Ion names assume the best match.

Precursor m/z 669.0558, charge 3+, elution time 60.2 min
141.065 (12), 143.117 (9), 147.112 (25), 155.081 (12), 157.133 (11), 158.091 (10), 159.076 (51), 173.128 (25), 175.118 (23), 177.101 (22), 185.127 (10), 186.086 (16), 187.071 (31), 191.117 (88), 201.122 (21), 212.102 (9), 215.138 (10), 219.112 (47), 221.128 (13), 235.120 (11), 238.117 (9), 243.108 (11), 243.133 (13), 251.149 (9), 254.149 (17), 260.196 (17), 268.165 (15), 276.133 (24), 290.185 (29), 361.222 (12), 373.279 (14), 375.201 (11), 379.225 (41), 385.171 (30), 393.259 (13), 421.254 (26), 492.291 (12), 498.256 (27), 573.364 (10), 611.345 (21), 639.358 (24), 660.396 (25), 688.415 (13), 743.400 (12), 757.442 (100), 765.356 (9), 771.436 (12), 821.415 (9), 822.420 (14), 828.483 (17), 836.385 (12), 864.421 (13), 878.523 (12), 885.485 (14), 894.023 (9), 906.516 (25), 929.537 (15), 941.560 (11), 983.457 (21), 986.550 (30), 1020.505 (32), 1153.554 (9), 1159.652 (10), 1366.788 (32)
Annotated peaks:
- y7, 757.442
- a2, 191.117
- internal GT, 159.076
- b2, 219.112
- y7^2, 379.225
- y14, 1366.788
- internal PSAE, 385.171
- y10, 986.550
- internal PSAEL, 498.256
- internal GLIH, 421.254
- y1, 147.112
- y6, 660.396
- b9, 906.516
- b6, 639.358
- b3, 276.133
- y8, 828.483
- y2, 260.196
- internal PGL, 268.165
- y3, 373.279
- internal EL, 243.133
- a9, 878.523
- internal GT-H2O, 141.065
- internal PG, 155.081
- internal HP, 235.120
- b12-H2O, 1159.652
- internal EL-CO, 215.138
- y5, 573.364
- y18^2, 894.023
- internal IH, 251.149
ID: FAGLIHPGLIGTAPSAELLK
Est. probability: 99%
Formula: C94H153N23O25; Theoretical neutral mass: 2004.1408 Da; Precursor error: +2.4 ppm; Intensity explained: 59%; Cleavages seen: 12 of 19; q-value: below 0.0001; Measured neutral mass: 2004.146 Da; Residues whose order the peaks leave open: F1-A2, L4-H6, P7-L9, G11-T12, A16-E17

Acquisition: The sample comes from Phaeodactylum tricornutum. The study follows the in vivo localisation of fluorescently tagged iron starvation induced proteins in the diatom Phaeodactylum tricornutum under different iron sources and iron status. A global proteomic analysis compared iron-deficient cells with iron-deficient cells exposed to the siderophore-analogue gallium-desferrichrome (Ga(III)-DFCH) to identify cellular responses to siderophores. Recorded for this sample: material: cells. Proteolysis: trypsin. What were the spectra measured on? Q Exactive Plus.